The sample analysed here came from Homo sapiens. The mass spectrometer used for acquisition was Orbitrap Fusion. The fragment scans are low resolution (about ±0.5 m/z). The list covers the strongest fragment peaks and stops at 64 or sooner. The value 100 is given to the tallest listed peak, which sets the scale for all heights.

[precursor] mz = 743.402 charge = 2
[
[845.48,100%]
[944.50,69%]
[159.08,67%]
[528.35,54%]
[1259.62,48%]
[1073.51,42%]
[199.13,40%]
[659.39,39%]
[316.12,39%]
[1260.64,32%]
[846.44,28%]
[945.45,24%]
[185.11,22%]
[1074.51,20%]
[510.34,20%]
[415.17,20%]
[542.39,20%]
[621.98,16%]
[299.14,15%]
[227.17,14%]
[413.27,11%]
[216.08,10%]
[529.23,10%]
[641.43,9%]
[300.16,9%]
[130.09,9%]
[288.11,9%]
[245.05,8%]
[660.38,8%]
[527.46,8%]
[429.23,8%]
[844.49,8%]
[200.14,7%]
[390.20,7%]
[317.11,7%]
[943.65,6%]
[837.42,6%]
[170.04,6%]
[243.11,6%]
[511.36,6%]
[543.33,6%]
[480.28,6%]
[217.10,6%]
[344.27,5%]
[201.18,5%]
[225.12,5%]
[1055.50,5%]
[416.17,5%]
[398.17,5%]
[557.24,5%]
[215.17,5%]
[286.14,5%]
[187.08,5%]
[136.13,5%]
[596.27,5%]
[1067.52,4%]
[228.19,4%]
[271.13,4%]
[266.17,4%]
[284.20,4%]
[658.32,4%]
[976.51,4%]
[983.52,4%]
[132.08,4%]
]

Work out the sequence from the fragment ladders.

Precursor m/z 743.402 at 2+ works out to 1484.789 Da neutral mass.

y series, reading in from the C-terminus, initial value water plus a proton (19.018):
y(n) 185.11: +166.09 = residues not identified by this step
y(n) 284.20: +99.09 = V
y(n) 528.35: +244.15 = maybe D + E, or F + P, or L/I + M, or M(+15.99) + P; order not shown
y(n) 659.39: +131.04 = M
y(n) 845.48: +186.09 = W
y(n) 944.50: +99.02 = V
y(n) 1073.51: +129.01 = E
y(n) 1259.62: +186.11 = W
From the last y ion up to MH+: 226.18 = maybe E + P, or L/I + L/I; order not shown

b fragments, read from the N-terminus, starting with one proton (1.007):
b2 227.17: +226.16 = maybe E + P, or L/I + L/I; order not shown
b3 413.27: +186.10 = W
b4 542.39: +129.12 = E
b5 641.43: +99.04 = V

Combined: <226.16>WEVWM<244.15>V<166.09>. These steps give only the mass of each gap.

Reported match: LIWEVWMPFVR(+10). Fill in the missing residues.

226.16: LI, 226.168 by calculation
244.15: PF, 244.121 by calculation
166.09: R(+10), 166.109 by calculation
Calculated mass 1484.788 Da; observed 1484.789 Da.

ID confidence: 99%
Assignments:
| m/z | ion |
|---|---|
| 159.08 | imm(W) |
| 185.11 | y1 |
| 199.13 | a2 |
| 227.17 | b2 |
| 266.17 | y2-H2O |
| 284.20 | y2 |
| 413.27 | b3 |
| 510.34 | y4-H2O |
| 528.35 | y4 |
| 529.23 | y4 isotope |
| 542.39 | b4 |
| 543.33 | b4 isotope |
| 641.43 | b5 |
| 659.39 | y5 |
| 660.38 | y5 isotope |
| 845.48 | y6 |
| 846.44 | y6 isotope |
| 944.50 | y7 |
| 945.45 | y7 isotope |
| 1073.51 | y8 |
| 1074.51 | y8 isotope |
| 1259.62 | y9 |
| 1260.64 | y9 isotope |